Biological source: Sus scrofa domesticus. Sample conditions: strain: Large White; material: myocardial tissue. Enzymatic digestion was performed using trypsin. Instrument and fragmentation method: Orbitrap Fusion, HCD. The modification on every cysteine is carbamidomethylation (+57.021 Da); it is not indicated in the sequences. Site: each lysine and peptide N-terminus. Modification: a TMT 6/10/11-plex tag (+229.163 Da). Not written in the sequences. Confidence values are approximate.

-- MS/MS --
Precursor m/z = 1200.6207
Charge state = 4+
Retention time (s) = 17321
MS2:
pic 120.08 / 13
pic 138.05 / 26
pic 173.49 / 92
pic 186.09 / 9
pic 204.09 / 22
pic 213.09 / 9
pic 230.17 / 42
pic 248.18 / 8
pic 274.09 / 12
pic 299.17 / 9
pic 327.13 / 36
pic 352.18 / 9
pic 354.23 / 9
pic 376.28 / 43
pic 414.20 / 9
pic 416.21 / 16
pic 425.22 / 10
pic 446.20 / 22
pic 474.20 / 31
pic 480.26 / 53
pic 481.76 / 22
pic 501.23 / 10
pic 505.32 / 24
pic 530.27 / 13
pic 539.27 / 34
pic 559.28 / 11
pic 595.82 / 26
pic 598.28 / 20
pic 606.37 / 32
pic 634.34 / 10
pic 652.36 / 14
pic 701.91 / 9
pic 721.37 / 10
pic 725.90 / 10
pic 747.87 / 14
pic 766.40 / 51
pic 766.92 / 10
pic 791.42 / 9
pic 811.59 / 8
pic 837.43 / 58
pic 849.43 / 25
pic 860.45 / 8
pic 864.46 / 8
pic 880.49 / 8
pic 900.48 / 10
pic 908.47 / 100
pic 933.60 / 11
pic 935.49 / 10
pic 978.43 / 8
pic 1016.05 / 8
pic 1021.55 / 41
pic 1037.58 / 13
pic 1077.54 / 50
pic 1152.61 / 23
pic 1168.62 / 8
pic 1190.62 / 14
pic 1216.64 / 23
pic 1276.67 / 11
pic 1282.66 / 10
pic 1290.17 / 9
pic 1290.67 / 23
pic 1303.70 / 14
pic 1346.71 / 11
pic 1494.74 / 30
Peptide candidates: {"SYPGSQLDILIDQGKDDQFLSDGQLLPDNFIAACTEK": "confident, 99%"}
Formula: C204[13C]12H339N48[15N]3O69S
Monoisotopic mass: 4798.4620 Da
Mass error: -1.7 ppm
Share of listed intensity explained: 64%
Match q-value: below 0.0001
Precursor neutral mass: 4798.454 Da
Peak labels:
ion	m/z
y1	376.28
y2	505.32
y3	606.37
y4	766.40
y5	837.43
y6	908.47
y7	1021.55
y8	1168.62
y9	1282.66
y11	1494.74
y11++	747.87
b2	480.26
b4	634.34
b5	721.37
b6	849.43
b8	1077.54
b9	1190.62
b10	1303.70
b15++	1037.58
b17++	1152.61
b18++	1216.64
b19++	1290.17
b20++	1346.71
internal QG	186.09
internal PD	213.09
internal GQL	299.17
internal PDN	327.13
internal IDQG	414.20
internal PDNF	474.20
internal PGSQLD	598.28
F immonium	120.08
tag ion	230.17
b19++ isotope	1290.67